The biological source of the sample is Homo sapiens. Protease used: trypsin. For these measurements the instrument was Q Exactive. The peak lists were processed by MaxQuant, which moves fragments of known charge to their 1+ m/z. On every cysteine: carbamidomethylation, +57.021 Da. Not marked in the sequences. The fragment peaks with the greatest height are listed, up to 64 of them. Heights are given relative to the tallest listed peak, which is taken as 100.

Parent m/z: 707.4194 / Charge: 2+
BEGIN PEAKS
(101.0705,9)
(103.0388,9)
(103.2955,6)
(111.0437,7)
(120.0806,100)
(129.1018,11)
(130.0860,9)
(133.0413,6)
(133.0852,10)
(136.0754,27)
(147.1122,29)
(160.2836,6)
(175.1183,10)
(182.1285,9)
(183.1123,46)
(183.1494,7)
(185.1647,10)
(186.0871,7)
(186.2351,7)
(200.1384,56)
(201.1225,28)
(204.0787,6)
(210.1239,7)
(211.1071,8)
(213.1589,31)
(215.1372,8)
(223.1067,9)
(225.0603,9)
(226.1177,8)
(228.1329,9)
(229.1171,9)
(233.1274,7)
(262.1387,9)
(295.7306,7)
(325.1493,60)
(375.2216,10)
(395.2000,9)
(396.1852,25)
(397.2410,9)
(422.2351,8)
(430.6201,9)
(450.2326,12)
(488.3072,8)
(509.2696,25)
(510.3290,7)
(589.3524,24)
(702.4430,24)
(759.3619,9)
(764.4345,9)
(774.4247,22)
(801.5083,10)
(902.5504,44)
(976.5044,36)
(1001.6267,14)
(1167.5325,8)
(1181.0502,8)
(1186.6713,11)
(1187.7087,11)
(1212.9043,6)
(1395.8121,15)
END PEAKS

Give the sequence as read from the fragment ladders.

A neutral mass of 1412.824 Da follows from the precursor at m/z 707.4194 with charge 2+.

y series, C-terminal residue first, counted from water plus a proton (19.018):
y1 147.1122: +128.0944 = K
y2 262.1387: +115.0265 = D
y3 375.2216: +113.0829 = L/I
y4 488.3072: +113.0856 = L/I
y5 589.3524: +101.0452 = T
y6 702.4430: +113.0906 = L/I
y7 801.5083: +99.0653 = V
y8 902.5504: +101.0421 = T
y9 1001.6267: +99.0763 = V
From the last y ion to the intact peptide (MH+): 412.20 = a gap, not read here

The steps fix [412.20 Da]VTVLTLLDK, where a mass stands for residues that they leave open. Each L may be isoleucine.

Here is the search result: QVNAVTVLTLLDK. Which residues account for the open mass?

412.20 = QVNA (calculated 412.207)
The peptide's calculated mass is 1412.824 Da.

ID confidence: confident
Fragment annotation:
ion	m/z
a1	101.0705
y1-H2O	129.1018
y1-NH3	130.0860
y1	147.1122
a2	200.1384
b2-H2O	210.1239
b2-NH3	211.1071
b2	228.1329
y2	262.1387
b3-NH3	325.1493
y3	375.2216
b4-H2O	395.2000
b4-NH3	396.1852
y4	488.3072
y5	589.3524
y6	702.4430
y7	801.5083
y8	902.5504
y9	1001.6267